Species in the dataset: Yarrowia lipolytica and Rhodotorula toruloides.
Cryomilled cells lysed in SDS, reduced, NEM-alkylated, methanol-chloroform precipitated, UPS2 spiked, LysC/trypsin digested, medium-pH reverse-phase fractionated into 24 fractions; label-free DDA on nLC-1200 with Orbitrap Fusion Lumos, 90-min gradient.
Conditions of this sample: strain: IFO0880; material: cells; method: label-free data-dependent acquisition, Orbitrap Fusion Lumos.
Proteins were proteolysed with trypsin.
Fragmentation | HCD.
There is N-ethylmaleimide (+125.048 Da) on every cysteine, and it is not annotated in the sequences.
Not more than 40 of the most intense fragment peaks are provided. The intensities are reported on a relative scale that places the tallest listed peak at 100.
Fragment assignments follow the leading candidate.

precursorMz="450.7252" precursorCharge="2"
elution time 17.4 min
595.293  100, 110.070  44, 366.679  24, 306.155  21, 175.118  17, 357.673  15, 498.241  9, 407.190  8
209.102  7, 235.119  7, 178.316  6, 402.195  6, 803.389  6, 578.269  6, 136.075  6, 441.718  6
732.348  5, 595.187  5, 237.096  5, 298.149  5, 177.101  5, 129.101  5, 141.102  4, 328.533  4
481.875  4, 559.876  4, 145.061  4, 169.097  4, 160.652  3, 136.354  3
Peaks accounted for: {"y1 +R": 175.118, "y4 +HAD": 498.241, "y5 +P": 595.293, "y5²⁺": 298.149, "y6 +H": 732.348, "y6²⁺": 366.679, "y7 +A": 803.389, "y7²⁺": 402.195, "b2 +PA": 169.097, "b3 +H": 306.155, "y5-NH3": 578.269, "y6-H2O²⁺": 357.673, "a2": 141.102, "p-H2O²⁺": 441.718, "AH internal": 209.102, "HP internal": 235.119, "immonium H": 110.070}
Sequence: PAHPHADR (99%)
Modified residues: none
Formula: C38H57N15O11
Precursor mass error: -0.4 ppm
Protein match: Uncharacterized protein (FGENESH: predicted gene_2.683, A0A0K3C9V5)
Neutral mass: 899.436 Da
Cleavage: one end was not made by the enzyme